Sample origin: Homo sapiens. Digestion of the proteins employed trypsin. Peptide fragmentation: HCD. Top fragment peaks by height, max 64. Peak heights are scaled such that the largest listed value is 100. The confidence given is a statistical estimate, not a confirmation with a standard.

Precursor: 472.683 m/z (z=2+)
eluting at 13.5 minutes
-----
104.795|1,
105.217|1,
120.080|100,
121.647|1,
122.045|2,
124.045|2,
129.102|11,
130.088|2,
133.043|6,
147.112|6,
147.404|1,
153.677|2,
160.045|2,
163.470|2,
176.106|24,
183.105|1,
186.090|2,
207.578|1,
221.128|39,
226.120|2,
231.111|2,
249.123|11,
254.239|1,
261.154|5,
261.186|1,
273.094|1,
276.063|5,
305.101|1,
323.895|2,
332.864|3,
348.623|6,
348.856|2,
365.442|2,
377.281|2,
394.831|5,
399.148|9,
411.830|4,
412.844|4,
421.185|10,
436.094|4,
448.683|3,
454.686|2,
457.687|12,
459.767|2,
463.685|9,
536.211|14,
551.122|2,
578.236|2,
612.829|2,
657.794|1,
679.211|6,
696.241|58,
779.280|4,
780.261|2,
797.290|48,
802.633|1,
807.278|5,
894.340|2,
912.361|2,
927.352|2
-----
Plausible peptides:
- FTC[Carbamidomethyl]DC[Carbamidomethyl]NK (prob. 99%)
Formula: C37H57N11O14S2; Theoretical neutral mass: 943.3528 Da; Cleavages seen: 6 of 6; From protein: Protein jagged-1 (JAG1, P78504); Residues: 613-619
Matched peaks: y1 +K = 147.112, y2 +N = 261.154, y3 +C[Carbamidomethyl] = 421.185, y4 +D = 536.211, y5 +C[Carbamidomethyl] = 696.241, y5++ = 348.623, y6 +T = 797.290, y6++ = 399.148, b2 +FT = 249.123, y1-H2O = 129.102, y1-NH3 = 130.088, y5-NH3 = 679.211, y6-H2O = 779.280, y6-NH3 = 780.261, b2-H2O = 231.111, a2 = 221.128, internal C[Carbamidomethyl]D = 276.063, internal C[Carbamidomethyl]DC[Carbamidomethyl] = 436.094, imm. F = 120.080, imm. C(cam) = 133.043